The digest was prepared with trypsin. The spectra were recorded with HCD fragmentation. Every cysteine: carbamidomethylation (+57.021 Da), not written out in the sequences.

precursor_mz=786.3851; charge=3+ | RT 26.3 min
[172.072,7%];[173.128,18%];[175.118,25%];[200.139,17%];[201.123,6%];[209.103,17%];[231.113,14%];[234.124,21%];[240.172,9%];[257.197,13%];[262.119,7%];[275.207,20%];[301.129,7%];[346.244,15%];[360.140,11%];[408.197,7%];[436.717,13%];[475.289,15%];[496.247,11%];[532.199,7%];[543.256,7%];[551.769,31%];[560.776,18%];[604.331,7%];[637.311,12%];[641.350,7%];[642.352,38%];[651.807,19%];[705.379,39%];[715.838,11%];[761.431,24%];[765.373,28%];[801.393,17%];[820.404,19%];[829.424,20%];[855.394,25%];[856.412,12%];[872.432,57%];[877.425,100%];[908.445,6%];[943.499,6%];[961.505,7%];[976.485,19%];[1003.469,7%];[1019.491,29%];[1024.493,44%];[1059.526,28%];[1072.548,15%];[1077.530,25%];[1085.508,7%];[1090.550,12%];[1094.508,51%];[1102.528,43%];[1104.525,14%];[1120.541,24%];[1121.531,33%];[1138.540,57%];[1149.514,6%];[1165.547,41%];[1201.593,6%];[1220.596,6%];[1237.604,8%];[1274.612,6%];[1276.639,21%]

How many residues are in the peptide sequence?
Length: 20 residues.

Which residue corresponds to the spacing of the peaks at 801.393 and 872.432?
It works out to 71.039, which fits alanine (A) (residue mass 71.037).

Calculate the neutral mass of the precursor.
It is 2356.133 Da, since (m/z − 1.00728) × 3 gives that value.

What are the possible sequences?
[+43.0058]-KLYHSEAFTVNFGDTEEAKK
Probability correct: 0.99
Other contenders: none

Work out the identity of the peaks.
275.207 (y2) | 346.244 (y3) | 475.289 (y4) | 604.331 (y5) | 705.379 (y6) | 820.404 (y7) | 877.425 (y8) | 1024.493 (y9) | 1138.540 (y10) | 1237.604 (y11) | 801.393 (b6) | 872.432 (b7) | 436.717 (b7(2+)) | 1019.491 (b8) | 1120.541 (b9) | 560.776 (b9(2+)) | 1220.596 (y11-17) | 855.394 (b7-17) | 1102.528 (b9-18) | 551.769 (b9-18(2+)) | 1201.593 (b10-18) | 257.197 (a2) | 173.128 (internal TV-28) | 200.139 (internal AK) | 201.123 (internal TV) | 234.124 (internal NF-28) | 262.119 (internal NF) | 301.129 (internal YH) | 360.140 (internal TEE)